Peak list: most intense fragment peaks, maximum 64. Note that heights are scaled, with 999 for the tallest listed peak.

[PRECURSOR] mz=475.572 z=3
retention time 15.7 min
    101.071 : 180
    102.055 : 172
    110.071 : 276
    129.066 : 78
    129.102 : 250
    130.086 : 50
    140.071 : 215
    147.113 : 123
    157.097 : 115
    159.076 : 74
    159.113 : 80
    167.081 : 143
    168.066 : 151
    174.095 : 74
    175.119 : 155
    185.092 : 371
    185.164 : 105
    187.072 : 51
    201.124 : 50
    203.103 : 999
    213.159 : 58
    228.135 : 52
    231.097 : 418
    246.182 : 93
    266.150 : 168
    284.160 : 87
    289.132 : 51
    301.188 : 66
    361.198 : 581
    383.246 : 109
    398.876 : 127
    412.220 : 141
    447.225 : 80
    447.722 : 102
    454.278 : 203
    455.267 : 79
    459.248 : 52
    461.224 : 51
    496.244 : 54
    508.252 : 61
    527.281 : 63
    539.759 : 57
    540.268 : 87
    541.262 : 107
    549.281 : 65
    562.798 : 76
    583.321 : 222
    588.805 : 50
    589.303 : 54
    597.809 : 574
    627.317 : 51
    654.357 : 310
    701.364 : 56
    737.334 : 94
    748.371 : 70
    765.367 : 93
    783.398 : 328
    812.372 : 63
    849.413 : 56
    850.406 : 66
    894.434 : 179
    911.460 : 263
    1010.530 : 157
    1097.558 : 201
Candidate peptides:
* TEPSVQEAEAHVK [secure, 99%]
Share of listed intensity explained: 69% | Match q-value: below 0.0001 | Protein: Probable endolytic peptidoglycan transglycosylase RlpA (rlpA, B2UQM0) | Position in protein: 32-44 | Stretches of unproven order: T1-E2, A10-H11
What each peak is: 101.071 -> Q immonium, 102.055 -> E immonium, 110.071 -> H immonium, 129.102 -> y_1-18, 130.086 -> y_1-17, 147.113 -> y_1, 157.097 -> int. PS-28, 167.081 -> int. PS-18, 185.092 -> int. PS, 203.103 -> a_2, 228.135 -> int. VQ, 231.097 -> b_2, 246.182 -> y_2, 266.150 -> int. PSV-18, 284.160 -> int. PSV, 398.876 -> y_11^3, 412.220 -> int. PSVQ, 447.225 -> y_8-18^2, 447.722 -> y_8-17^2, 454.278 -> y_4, 496.244 -> b_5-18, 541.262 -> int. PSVQE, 549.281 -> y_10^2, 583.321 -> y_5, 588.805 -> y_11-18^2, 589.303 -> y_11-17^2, 597.809 -> y_11^2, 654.357 -> y_6, 783.398 -> y_7, 894.434 -> y_8-17, 911.460 -> y_8, 1010.530 -> y_9, 1097.558 -> y_10

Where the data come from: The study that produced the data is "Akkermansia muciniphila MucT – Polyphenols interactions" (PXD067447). The sample analysed here came from Akkermansia muciniphila ATCC BAA-835. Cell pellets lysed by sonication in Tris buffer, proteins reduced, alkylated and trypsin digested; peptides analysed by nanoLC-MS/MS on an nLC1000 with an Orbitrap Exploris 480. The sample: strain: MucT (ATCC BAA-835); material: cells; medium: basal medium; treatment: vehicle control; time: 21 h. The protease used was trypsin. Run on Orbitrap Exploris 480, fragmented with HCD.